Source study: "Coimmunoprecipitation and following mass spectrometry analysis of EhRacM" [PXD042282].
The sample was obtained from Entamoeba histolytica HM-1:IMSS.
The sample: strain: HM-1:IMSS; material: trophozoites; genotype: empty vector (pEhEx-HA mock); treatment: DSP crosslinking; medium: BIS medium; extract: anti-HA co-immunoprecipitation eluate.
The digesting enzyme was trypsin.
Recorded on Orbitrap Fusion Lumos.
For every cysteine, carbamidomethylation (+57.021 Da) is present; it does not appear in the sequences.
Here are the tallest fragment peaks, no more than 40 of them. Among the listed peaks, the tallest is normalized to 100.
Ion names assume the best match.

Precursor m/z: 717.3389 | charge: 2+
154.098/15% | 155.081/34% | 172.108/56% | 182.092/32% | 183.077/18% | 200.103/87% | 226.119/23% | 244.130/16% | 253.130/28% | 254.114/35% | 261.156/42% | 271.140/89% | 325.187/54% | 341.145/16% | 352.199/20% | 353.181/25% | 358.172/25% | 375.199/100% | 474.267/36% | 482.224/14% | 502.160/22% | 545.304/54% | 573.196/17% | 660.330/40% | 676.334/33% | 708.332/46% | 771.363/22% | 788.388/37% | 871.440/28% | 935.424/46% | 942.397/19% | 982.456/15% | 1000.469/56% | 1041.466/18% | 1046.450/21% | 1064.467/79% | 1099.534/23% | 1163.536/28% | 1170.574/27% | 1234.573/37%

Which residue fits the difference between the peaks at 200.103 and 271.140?
The step is 71.037; alanine (A) has residue mass 71.037 and matches it.

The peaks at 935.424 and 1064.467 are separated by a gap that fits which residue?
Gap 129.043: glutamate (E), residue mass 129.043.

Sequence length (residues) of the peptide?
Residues: 13.

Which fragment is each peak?
| m/z | ion |
|---|---|
| 172.108 | a2 |
| 182.092 | b2-H2O |
| 183.077 | b2-NH3 |
| 200.103 | b2 |
| 244.130 | y2-NH3 |
| 253.130 | b3-H2O |
| 254.114 | b3-NH3 |
| 261.156 | y2 |
| 271.140 | b3 |
| 352.199 | b4-H2O |
| 353.181 | b4-NH3 |
| 358.172 | y3-NH3 |
| 375.199 | y3 |
| 474.267 | y4 |
| 482.224 | b5-NH3 |
| 545.304 | y5 |
| 660.330 | y6 |
| 708.332 | p-H2O++ |
| 771.363 | y7-NH3 |
| 788.388 | y7 |
| 935.424 | y8 |
| 942.397 | b9-H2O |
| 1000.469 | y9-CH4SO |
| 1041.466 | b10-H2O |
| 1046.450 | y9-H2O |
| 1064.467 | y9 |
| 1099.534 | y10-CH4SO |
| 1163.536 | y10 |
| 1170.574 | y11-CH4SO |
| 1234.573 | y11 |

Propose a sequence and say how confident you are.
{"QAAVEM[Oxidation]QDAVNNK": 0.99}